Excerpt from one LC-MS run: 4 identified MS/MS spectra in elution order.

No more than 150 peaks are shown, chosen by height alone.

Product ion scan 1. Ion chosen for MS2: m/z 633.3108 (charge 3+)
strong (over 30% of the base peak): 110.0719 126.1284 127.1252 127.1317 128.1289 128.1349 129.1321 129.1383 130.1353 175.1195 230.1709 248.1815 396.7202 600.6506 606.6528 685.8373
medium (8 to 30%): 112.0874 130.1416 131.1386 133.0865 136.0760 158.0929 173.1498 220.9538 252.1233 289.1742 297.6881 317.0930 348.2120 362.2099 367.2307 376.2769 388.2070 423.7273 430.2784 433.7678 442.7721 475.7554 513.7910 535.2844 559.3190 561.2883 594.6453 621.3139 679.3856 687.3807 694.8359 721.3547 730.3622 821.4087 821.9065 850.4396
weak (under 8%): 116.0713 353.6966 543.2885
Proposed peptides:
1. [TMT6plex]-HARES[Phospho]ASYQEALAR (90%)
2. [TMT6plex]-HARESAS[Phospho]YQEALAR (10%)
Mods: a TMT 6/10/11-plex tag on the N-terminus and phosphorylation on S5
Organism: Mus musculus
What each peak is under the best match:
mz,ion
600.65,precursor-H3PO4 3+
175.12,y1
130.14,reporter
110.07,imm. H
128.13,reporter
129.13,reporter
230.17,whole tag
129.14,reporter
127.13,reporter
126.13,reporter
127.13,reporter
128.13,reporter
685.84,b10-H3PO4 2+
396.72,b5-H3PO4 2+
131.14,reporter
130.14,reporter
297.69,b3 2+
621.31,b9-H3PO4 2+
430.28,y4
475.76,b7-H3PO4 2+
136.08,imm. Y
721.35,b11-H3PO4 2+
687.38,y6
289.17,b3-NH3 2+
850.44,y7
112.09,imm. R-NH3
559.32,y5
158.09,y1-NH3
362.21,b4 2+
367.23,b1
353.70,b4-NH3 2+

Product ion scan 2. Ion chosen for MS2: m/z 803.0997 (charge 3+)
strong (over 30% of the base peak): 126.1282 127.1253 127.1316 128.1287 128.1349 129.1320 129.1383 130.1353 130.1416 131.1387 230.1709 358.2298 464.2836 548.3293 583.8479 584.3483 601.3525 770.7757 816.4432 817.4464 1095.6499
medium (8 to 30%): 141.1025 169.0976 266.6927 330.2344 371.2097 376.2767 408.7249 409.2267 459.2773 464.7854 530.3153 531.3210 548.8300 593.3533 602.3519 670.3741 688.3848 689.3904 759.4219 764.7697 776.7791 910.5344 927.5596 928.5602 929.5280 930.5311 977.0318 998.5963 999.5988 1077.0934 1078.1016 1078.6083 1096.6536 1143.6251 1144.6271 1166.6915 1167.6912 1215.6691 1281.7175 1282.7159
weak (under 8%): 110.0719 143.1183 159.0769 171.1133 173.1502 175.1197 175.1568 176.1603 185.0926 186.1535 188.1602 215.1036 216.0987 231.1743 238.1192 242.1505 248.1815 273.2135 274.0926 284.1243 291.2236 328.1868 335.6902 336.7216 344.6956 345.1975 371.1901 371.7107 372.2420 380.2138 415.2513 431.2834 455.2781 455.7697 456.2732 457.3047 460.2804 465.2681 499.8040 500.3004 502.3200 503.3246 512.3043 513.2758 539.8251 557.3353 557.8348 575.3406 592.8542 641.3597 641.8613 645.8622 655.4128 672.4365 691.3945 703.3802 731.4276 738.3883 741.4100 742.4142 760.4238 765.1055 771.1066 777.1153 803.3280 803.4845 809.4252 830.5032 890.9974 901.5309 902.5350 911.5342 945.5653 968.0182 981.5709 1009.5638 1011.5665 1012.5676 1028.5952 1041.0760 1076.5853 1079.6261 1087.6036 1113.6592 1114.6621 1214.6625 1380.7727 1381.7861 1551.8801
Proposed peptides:
1. [TMT6plex]-QTAASAGLVDAPAPSAAS[Phospho]RK[TMT6plex] (95%)
Mods: a TMT 6/10/11-plex tag on the N-terminus, phosphorylation on S18 and a TMT 6/10/11-plex tag on K20
Organism: Mus musculus
What each peak is:
mz,ion
127.13,reporter
230.17,whole tag
816.44,b7
130.14,reporter
128.13,reporter
129.14,reporter
127.13,reporter
129.13,reporter
583.85,y10-H3PO4 2+
131.14,reporter
584.35,y10-H3PO4 2+ isotope
126.13,reporter
128.13,reporter
548.33,y9-H3PO4 2+
1095.65,y9-H3PO4
130.14,reporter
817.45,b7 isotope
358.23,b1
601.35,b4
464.28,y7-H3PO4 2+
1096.65,y9-H3PO4 isotope
927.56,y7-H3PO4
530.32,b3
1144.63,b10 isotope
548.83,y9-H3PO4 2+ isotope
1143.63,b10
688.38,b5
929.53,b8
464.79,y7-H3PO4 2+ isotope
928.56,y7-H3PO4 isotope
759.42,b6
930.53,b8 isotope
169.10,int. AP
376.28,y1
459.28,b2
1167.69,y10-H3PO4 isotope
330.23,a1
1166.69,y10-H3PO4
141.10,int. AP-CO
266.69,y2 2+
602.35,b4 isotope
1282.72,y11-H3PO4 isotope
1281.72,y11-H3PO4
1215.67,b11 isotope
999.60,y8-H3PO4 isotope
531.32,b3 isotope
689.39,b5 isotope
670.37,b5-H2O
998.60,y8-H3PO4
1214.66,b11
215.10,int. VD
1028.60,b9
143.12,int. GL-CO
901.53,a8
502.32,a3
171.11,int. GL
1011.57,b9-NH3
741.41,b6-H2O
159.08,int. AS
1012.57,b9-NH3 isotope
731.43,a6
1381.79,y12-H3PO4 isotope
830.50,y6-H3PO4
641.86,y11-H3PO4 2+ isotope
641.36,y11-H3PO4 2+
431.28,a2
760.42,b6 isotope
336.72,y4-H3PO4 2+
1380.77,y12-H3PO4
231.17,whole tag isotope
284.12,int. DAP
742.41,b6-H2O isotope
512.30,b3-H2O
902.54,a8 isotope
372.24,y5-H3PO4 2+
242.15,int. AGL
185.09,int. PS
216.10,int. SAG
499.80,y8-H3PO4 2+
513.28,y7 2+
503.32,a3 isotope
328.19,int. LVD
672.44,y4-H3PO4
460.28,b2 isotope

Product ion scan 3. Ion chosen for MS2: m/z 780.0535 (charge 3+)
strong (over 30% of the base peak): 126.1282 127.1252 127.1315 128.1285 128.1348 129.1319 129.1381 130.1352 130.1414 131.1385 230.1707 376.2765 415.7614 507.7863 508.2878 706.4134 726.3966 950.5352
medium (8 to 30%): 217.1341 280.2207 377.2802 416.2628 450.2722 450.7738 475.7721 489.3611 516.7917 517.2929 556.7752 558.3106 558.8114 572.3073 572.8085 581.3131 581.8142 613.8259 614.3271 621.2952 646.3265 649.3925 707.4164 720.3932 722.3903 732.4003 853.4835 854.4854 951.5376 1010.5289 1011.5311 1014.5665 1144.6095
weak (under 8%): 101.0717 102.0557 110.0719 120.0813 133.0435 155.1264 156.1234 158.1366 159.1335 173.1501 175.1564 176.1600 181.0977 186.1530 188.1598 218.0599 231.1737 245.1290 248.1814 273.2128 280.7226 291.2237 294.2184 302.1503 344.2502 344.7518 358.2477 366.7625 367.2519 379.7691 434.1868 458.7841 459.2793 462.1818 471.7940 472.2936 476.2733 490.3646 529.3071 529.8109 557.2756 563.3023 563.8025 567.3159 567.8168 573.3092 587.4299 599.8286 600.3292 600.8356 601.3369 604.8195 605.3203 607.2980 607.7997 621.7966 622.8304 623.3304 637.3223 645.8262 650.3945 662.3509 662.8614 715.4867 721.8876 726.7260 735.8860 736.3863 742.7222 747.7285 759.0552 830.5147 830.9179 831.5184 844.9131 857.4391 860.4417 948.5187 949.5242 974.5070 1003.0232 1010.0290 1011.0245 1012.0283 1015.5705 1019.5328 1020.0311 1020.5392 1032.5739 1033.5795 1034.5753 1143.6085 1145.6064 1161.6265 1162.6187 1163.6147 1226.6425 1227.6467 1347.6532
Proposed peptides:
1. [TMT6plex]-K[TMT6plex]QDS[Phospho]DEM[Oxidation]PFGC[Carbamidomethyl]IK[TMT6plex] (99%)
Mods: a TMT 6/10/11-plex tag on the N-terminus, a TMT 6/10/11-plex tag on K1, phosphorylation on S4, oxidation on M7, carbamidomethylation on C11 and a TMT 6/10/11-plex tag on K13
Organism: Mus musculus
What each peak is:
mz,ion
129.14,reporter
127.13,reporter
128.13,reporter
127.13,reporter
129.13,reporter
131.14,reporter
130.14,reporter
230.17,whole tag
128.13,reporter
507.79,b5-H3PO4 2+
130.14,reporter
376.28,y1
126.13,reporter
706.41,y4
415.76,b3 2+
508.29,b5-H3PO4 2+ isotope
950.54,y6
572.81,b6-H3PO4 2+ isotope
951.54,y6 isotope
572.31,b6-H3PO4 2+
489.36,y2
707.42,y4 isotope
416.26,b3 2+ isotope
853.48,y5
217.13,int. PF-CO
649.39,y3
556.78,b5 2+
450.27,b4-H3PO4 2+
854.49,y5 isotope
377.28,y1 isotope
450.77,b4-H3PO4 2+ isotope
1144.61,b6-H3PO4 isotope
646.33,b7-H3PO4 2+ isotope
1014.57,b5-H3PO4
621.30,b6 2+
475.77,y6 2+
621.80,b6 2+ isotope
1143.61,b6-H3PO4
830.51,b3
1033.58,y7-CH4SO
645.83,b7-H3PO4 2+
245.13,int. PF
557.28,b5 2+ isotope
1162.62,y8-CH4SO
587.43,b1
476.27,y6 2+ isotope
490.36,y2 isotope
1034.58,y7-CH4SO isotope
120.08,imm. F
231.17,whole tag isotope
1015.57,b5-H3PO4 isotope
462.18,int. PFGC[Carbamidomethyl]
1163.61,y8-CH4SO isotope
302.15,int. PFG
294.22,b1 2+
650.39,y3 isotope
358.25,b2 2+
1145.61,b6-H3PO4 2nd isotope
102.06,imm. E
133.04,imm. C(cam)
101.07,imm. Q
218.06,int. GC[Carbamidomethyl]
831.52,b3 isotope
715.49,b2
573.31,b6-H3PO4 2+ 2nd isotope

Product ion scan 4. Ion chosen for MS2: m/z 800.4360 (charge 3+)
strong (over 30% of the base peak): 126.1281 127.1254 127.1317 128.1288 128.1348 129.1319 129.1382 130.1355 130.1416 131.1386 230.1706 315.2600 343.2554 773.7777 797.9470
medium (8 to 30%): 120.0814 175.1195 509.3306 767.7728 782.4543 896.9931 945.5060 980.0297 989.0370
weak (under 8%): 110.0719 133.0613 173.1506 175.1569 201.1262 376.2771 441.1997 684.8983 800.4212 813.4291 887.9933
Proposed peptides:
1. [TMT6plex]-LPS[Phospho]PTPENK[TMT6plex]DLFFVTR (85%)
2. [TMT6plex]-LPSPT[Phospho]PENK[TMT6plex]DLFFVTR (5%)
Mods: a TMT 6/10/11-plex tag on the N-terminus, phosphorylation on S3 and a TMT 6/10/11-plex tag on K9
Organism: Mus musculus
What each peak is under the best match:
mz,ion
230.17,whole tag
127.13,reporter
343.26,b1
129.14,reporter
127.13,reporter
130.14,reporter
129.13,reporter
797.95,y11 2+
126.13,reporter
128.13,reporter
315.26,a1
128.13,reporter
131.14,reporter
130.14,reporter
509.33,b3-H3PO4
175.12,y1
896.99,y13 2+
782.45,y6
767.77,precursor-H3PO4 3+
980.03,y15-H3PO4 2+
120.08,imm. F
684.90,y9 2+
887.99,y13-H2O 2+
813.43,int. PENK[TMT6plex]D
201.13,int. VT

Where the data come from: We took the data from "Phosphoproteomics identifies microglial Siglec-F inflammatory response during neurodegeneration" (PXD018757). Biological source: Mus musculus. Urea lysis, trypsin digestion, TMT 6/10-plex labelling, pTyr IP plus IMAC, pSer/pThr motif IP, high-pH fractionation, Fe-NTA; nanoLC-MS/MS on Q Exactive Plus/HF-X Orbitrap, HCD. enzyme=trypsin. The fragments were produced by HCD.